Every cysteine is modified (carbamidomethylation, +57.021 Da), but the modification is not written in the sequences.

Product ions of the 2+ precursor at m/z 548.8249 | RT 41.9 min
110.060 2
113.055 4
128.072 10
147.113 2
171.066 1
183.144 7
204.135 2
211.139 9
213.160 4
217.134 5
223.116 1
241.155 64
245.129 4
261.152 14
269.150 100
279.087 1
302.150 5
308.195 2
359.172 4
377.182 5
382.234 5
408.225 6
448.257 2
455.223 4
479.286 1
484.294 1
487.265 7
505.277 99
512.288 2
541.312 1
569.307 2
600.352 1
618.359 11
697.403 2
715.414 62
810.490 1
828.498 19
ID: (+26)-IEIPLPFGGK (0.85)
Monoisotopic mass: 1095.6328 Da
Mass error: +2.2 ppm
Backbone bonds with an ion: 8 of 9
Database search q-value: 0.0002
Protein: Apolipoprotein B-100 (APOB, P04114)
Protein positions: 1296-1305
Organism: Homo sapiens
Neutral mass: 1095.635 Da
Order not fixed by the main ion series: I1-E2
Annotated peaks: 147.113 (y1) | 204.135 (y2) | 217.134 (internal PF-CO) | 241.155 (a2) | 245.129 (internal PF) | 261.152 (y3) | 269.150 (b2) | 302.150 (internal PFG) | 308.195 (internal PLP) | 359.172 (internal PFGG) | 382.234 (b3) | 408.225 (y4) | 479.286 (b4) | 505.277 (y5) | 512.288 (internal PLPFG) | 569.307 (internal PLPFGG) | 618.359 (y6) | 715.414 (y7) | 828.498 (y8)

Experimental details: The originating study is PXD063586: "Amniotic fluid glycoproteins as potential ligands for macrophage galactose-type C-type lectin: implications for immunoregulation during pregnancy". Sample from Homo sapiens. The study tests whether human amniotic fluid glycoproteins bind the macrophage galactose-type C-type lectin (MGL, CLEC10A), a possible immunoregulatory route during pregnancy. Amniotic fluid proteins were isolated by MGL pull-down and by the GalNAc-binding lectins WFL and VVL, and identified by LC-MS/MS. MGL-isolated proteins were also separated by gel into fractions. The sample: material: amniotic fluid. Proteins were digested with trypsin. Note that the instrument was Orbitrap Exploris 480.